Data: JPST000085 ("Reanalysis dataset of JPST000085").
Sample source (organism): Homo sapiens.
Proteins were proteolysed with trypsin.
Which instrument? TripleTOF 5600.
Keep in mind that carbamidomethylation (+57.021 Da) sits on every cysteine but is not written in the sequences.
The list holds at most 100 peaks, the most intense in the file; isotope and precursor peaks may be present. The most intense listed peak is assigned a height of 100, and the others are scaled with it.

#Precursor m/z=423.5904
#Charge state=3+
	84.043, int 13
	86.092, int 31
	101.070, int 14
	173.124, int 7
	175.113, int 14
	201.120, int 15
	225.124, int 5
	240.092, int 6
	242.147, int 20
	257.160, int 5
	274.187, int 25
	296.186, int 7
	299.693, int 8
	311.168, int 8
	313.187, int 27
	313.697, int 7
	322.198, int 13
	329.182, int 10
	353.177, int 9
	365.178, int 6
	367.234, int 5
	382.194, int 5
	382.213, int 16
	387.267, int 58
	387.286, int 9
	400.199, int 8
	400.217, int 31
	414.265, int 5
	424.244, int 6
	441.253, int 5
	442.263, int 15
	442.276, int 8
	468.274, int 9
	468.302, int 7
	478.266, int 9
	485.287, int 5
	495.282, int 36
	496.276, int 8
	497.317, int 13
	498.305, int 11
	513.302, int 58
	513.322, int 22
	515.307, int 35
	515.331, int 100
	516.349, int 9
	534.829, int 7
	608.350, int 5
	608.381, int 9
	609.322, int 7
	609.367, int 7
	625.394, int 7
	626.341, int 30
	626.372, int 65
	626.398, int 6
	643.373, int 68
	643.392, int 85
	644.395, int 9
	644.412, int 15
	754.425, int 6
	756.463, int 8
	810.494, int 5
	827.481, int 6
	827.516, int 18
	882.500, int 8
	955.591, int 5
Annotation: immonium Q = 101.070; b2 = 201.120; y2-NH3 = 257.160; y2 = 274.187; int SLQ-H2O = 311.168; int LQA = 313.187; y5²⁺ = 322.198; int SLQ = 329.182; y3 = 387.267; int SLQA = 400.217; y7²⁺ = 414.265; b4 = 442.263; b5-NH3 = 496.276; y4-H2O = 497.317; y4-NH3 = 498.305; b5 = 513.302; y4 = 515.331; y9²⁺ = 534.829; b6-H2O = 608.381; b6-NH3 = 609.367; y5-NH3 = 626.372; y5 = 643.392; y5 iso1 = 644.395; y6 = 756.463; y7-NH3 = 810.494; y7 = 827.516; b8 = 882.500
Top candidate: ISLQAIQQLVR, 98%
Mods: none
Error: -9.3 ppm
Explained intensity: 57%
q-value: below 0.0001
Species: Homo sapiens
Measured neutral mass: 1267.749 Da